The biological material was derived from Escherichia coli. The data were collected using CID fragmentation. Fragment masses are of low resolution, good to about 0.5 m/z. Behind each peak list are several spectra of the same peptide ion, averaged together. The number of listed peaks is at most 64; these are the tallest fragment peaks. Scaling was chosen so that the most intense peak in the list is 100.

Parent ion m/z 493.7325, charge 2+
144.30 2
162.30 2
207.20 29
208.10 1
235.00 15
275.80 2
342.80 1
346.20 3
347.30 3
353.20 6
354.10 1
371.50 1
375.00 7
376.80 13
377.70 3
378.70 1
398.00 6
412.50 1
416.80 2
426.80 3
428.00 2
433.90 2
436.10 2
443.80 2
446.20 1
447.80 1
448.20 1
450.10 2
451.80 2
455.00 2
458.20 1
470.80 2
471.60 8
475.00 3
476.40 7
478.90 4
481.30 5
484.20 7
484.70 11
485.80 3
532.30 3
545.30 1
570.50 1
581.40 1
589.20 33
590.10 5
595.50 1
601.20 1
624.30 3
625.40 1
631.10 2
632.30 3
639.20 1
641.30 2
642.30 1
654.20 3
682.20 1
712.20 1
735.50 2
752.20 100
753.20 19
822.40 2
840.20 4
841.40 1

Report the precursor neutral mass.
Using (m/z − 1.00728) × 2, the mass is 985.450 Da.

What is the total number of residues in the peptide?
Length: 9 residues.

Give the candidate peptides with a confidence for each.
SFYGDAAQK
Estimated confidence: high

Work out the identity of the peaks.
y3 +AQK at 346.20; y5 +DA at 532.30; y6 +G at 589.20; y7 +Y at 752.20; y7^2+ at 376.80; y8^2+ +F at 450.10; b2 +SF at 235.00; b3 +Y at 398.00; b8 at 840.20; a2 at 207.20; p-H2O^2+ at 484.70; y6 M+1 at 590.10; y7 M+1 at 753.20

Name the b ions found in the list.
b2, b3 and b8.